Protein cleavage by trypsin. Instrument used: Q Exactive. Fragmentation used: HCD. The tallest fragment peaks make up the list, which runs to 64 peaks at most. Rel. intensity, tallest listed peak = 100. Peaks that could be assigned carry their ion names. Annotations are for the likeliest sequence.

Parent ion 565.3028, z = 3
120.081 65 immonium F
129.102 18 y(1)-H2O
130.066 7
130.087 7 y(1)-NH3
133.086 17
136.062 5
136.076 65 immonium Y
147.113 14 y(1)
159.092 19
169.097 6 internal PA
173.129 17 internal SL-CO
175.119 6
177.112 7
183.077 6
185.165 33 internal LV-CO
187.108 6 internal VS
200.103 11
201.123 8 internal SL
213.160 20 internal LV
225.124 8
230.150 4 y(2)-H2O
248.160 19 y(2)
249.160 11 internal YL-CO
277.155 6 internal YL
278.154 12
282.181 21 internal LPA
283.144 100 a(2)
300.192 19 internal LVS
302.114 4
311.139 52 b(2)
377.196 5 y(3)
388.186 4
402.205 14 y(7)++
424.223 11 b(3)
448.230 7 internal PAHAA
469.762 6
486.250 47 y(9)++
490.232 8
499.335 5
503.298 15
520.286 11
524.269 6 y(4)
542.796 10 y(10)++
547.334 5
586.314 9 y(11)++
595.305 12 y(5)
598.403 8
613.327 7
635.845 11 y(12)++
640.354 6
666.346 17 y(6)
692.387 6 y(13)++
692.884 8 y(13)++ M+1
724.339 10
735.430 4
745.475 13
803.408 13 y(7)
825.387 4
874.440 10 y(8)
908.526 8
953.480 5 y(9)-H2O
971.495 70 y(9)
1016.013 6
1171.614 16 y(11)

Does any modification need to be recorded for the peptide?
No, there is none to report.

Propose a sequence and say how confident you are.
FYLVSLPAHAAFETK
How sure: 99%